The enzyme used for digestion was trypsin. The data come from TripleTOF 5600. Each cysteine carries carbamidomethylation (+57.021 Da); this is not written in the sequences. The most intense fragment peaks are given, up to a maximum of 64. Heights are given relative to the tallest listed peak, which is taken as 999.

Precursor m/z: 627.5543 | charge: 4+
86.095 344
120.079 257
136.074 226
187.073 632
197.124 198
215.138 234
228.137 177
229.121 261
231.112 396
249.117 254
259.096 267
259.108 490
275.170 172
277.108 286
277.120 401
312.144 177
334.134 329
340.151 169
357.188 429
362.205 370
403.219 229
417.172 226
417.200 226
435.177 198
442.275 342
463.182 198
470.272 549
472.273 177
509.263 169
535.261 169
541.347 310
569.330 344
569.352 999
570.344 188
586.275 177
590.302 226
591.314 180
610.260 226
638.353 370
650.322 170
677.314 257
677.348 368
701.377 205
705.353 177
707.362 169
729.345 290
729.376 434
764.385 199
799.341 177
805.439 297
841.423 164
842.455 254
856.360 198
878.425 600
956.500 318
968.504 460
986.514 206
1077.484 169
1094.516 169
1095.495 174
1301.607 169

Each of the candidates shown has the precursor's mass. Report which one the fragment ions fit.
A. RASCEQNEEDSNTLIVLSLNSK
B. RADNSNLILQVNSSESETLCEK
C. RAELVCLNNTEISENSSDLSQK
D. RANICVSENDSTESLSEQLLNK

The answer is C, RAELVCLNNTEISENSSDLSQK. b and y ions matched to peaks: 0 for A, 1 for B, 12 for C and 1 for D.

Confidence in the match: almost certain, 99%
Fragment ions:
| m/z | ion |
|---|---|
| 275.170 | y2+ |
| 362.205 | y3+ |
| 677.348 | y6+ |
| 764.385 | y7+ |
| 878.425 | y8+ |
| 1094.516 | y10+ |
| 357.188 | b3+ |
| 470.272 | b4+ |
| 729.376 | b6+ |
| 842.455 | b7+ |
| 956.500 | b8+ |
| 707.362 | b12++ |
| 1077.484 | y10-NH3+ |
| 442.275 | a4+ |
| 701.377 | a6+ |
| 86.095 | immonium L/I |